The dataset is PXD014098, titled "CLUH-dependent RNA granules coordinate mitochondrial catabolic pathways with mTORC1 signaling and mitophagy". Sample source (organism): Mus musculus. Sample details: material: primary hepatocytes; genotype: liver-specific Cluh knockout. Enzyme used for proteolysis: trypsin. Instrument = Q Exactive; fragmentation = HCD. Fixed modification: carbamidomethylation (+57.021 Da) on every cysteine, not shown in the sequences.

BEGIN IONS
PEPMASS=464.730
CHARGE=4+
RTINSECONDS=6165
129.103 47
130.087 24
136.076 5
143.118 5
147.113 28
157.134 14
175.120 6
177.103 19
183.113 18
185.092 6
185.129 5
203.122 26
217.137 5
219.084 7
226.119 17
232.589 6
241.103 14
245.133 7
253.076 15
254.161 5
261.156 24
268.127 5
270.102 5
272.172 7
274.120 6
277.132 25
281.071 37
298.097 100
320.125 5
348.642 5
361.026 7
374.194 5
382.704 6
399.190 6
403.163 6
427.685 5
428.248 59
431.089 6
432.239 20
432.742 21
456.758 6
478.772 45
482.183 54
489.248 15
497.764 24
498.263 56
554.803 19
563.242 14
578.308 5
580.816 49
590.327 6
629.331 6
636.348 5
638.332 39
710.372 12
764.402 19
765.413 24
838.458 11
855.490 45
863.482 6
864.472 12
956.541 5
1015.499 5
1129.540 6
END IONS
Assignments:
* 147.113 = y1
* 261.156 = y2
* 489.248 = y4
* 855.490 = y7
* 428.248 = y7++
* 956.541 = y8
* 478.772 = y8++
* 580.816 = y10++
* 638.332 = y11++
* 298.097 = b2
* 482.183 = b4
* 348.642 = b6++
* 129.103 = y1-H2O
* 130.087 = y1-NH3
* 838.458 = y7-NH3
* 629.331 = y11-H2O++
* 232.589 = b4-H2O++
* 563.242 = b5-H2O
* 270.102 = a2
* 185.092 = internal PS
* 254.161 = internal PR
* 320.125 = internal DGF
* 399.190 = internal PSVD
Putative peptide: CHPSVDGFTPRLPMNK
Probability correct: 0.99
Alternatives: none in contention
Modified residues: only the fixed ones
Calculated monoisotopic mass: 1854.8869 Da
Share of listed intensity explained: 54%
Bonds covered: 9 of 15
Protein: Carbamoyl-phosphate synthase [ammonia], mitochondrial (Cps1, Q8C196)
Residues: 816-831
Taxon: Mus musculus